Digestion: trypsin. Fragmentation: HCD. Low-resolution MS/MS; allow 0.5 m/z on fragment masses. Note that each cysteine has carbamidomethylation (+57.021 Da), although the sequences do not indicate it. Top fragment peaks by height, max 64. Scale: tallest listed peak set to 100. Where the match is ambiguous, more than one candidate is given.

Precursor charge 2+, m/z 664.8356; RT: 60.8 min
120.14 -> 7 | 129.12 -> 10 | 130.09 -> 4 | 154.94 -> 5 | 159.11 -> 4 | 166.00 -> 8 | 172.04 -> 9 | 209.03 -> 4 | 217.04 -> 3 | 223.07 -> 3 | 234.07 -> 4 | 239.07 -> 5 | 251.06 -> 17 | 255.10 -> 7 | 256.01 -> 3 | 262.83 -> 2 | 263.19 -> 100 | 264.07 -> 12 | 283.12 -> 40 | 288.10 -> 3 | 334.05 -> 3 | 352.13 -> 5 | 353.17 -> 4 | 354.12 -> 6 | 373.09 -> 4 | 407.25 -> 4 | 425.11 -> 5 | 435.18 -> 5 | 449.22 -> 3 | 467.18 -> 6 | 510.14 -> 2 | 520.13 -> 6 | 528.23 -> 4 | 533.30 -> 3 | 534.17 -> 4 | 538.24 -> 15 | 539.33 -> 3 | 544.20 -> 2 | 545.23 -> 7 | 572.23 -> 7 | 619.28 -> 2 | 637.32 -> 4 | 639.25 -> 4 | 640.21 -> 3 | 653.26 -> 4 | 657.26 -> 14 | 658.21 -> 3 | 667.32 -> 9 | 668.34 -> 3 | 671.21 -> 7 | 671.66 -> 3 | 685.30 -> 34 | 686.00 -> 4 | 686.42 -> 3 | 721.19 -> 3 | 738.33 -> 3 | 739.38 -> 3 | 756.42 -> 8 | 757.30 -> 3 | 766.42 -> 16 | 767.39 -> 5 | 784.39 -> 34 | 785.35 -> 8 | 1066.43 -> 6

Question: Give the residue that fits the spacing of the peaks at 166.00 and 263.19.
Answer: The interval measures 97.19 and matches proline (P), residue mass 97.05.

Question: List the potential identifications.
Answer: LHTDAFVPGQPF (99%)

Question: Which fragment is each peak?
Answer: 120.14 [immonium F]; 166.00 [y1]; 223.07 [a2]; 251.06 [b2]; 263.19 [y2]; 352.13 [b3]; 373.09 [y3-H2O]; 449.22 [b4-H2O]; 467.18 [b4]; 510.14 [a5]; 520.13 [b5-H2O]; 528.23 [y5-NH3]; 538.24 [b5]; 539.33 [b5 isotope]; 545.23 [y5]; 657.26 [a6]; 667.32 [b6-H2O]; 668.34 [b6-H2O isotope]; 685.30 [b6]; 756.42 [a7]; 766.42 [b7-H2O]; 767.39 [b7-H2O isotope]; 784.39 [b7]; 785.35 [b7 isotope]; 1066.43 [b10]

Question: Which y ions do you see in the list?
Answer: y1, y2 and y5.

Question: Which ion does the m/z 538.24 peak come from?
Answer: mz=538.24; ion=b5; description=the first 5 residues (LHTDA), charge 1+

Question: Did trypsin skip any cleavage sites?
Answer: No, none.

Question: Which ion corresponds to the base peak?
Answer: The identity of the m/z 263.19 peak is y2: the last 2 residues (PF), charge 1+.